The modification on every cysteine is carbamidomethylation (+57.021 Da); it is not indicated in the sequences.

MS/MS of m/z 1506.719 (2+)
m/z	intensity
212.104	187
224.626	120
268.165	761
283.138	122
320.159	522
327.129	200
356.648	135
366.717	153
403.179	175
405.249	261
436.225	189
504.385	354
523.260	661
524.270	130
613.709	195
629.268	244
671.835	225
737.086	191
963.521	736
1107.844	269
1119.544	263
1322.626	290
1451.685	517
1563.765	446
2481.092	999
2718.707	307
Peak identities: 212.104 int(PN); 268.165 b3-H2O; 320.159 int(TAF); 327.129 int(PND); 436.225 y4; 523.260 y5; 963.521 y9; 1563.765 y14; 2481.092 y22
Interpretation: ITAFVPNDGCLNFIEENDEVLVSGFGR
Assignment confidence: 60%

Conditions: Biological source: Schistosoma mansoni. Conditions of this sample: material: male head; time: adult, 45 days after mouse infection; sex: male. The digestion used trypsin.